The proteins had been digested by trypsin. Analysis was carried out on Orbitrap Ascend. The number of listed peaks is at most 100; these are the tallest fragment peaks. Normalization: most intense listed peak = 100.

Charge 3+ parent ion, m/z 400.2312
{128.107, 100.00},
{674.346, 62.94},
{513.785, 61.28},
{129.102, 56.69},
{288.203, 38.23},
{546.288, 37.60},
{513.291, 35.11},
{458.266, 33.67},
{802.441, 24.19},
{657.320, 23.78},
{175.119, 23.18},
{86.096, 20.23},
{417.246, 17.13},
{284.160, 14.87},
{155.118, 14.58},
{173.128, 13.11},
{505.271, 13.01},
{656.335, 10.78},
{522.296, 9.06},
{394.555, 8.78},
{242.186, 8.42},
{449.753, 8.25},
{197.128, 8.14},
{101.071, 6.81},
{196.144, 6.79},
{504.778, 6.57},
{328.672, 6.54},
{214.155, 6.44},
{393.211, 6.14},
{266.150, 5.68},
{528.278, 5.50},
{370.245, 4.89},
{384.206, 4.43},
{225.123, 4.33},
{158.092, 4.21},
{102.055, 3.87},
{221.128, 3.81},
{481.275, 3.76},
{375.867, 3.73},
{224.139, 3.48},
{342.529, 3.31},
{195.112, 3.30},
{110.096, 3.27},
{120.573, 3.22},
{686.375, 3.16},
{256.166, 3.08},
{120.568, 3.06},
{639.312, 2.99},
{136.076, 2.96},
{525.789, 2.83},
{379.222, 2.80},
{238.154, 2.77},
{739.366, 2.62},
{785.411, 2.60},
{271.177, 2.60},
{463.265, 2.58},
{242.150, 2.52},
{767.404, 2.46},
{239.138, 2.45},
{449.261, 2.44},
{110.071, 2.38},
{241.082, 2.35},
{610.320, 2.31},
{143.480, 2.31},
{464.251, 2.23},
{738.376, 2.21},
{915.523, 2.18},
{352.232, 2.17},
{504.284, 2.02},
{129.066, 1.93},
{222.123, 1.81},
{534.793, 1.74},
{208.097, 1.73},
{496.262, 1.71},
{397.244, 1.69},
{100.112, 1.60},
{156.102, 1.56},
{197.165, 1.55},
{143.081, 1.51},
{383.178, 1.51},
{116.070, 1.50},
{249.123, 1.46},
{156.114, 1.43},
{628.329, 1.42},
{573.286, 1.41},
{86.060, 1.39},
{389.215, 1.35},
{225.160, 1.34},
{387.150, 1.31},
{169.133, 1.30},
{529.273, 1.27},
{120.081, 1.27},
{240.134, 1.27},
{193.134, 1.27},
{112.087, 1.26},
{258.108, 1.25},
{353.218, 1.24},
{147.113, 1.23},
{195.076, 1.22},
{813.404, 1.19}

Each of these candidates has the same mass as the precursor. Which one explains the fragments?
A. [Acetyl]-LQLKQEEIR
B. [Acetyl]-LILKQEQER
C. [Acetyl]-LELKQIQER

[Acetyl]-LQLKQEEIR, option A. The b and y ions that match come to 12 for A, 3 for B and 3 for C.

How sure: fairly confident
Assignments: 128.107 a(1) | 674.346 y(5) | 513.785 y(8)-NH3 2+ | 288.203 y(2) | 546.288 y(4) | 513.291 y(8)-H2O 2+ | 458.266 y(7) 2+ | 802.441 y(6) | 657.320 y(5)-NH3 | 175.119 y(1) | 86.096 Imm-L/I | 417.246 y(3) | 284.160 b(2) | 656.335 y(5)-H2O | 522.296 y(8) 2+ | 394.555 precursor-NH3 3+ | 242.186 int. LK | 449.753 y(7)-NH3 2+ | 101.071 Imm-Q | 328.672 y(5)-H2O 2+ | 214.155 int. QL-CO | 393.211 y(6)-NH3 2+ | 266.150 b(2)-H2O | 528.278 y(4)-H2O | 370.245 int. QLK | 158.092 y(1)-NH3 | 102.055 Imm-E | 256.166 a(2) | 785.411 y(6)-NH3 | 271.177 y(2)-NH3 | 242.150 int. QL | 449.261 y(7)-H2O 2+ | 915.523 y(7) | 397.244 b(3) | 156.102 b(1) | 387.150 int. QEE | 112.087 Imm-R-NH3 | 258.108 int. QE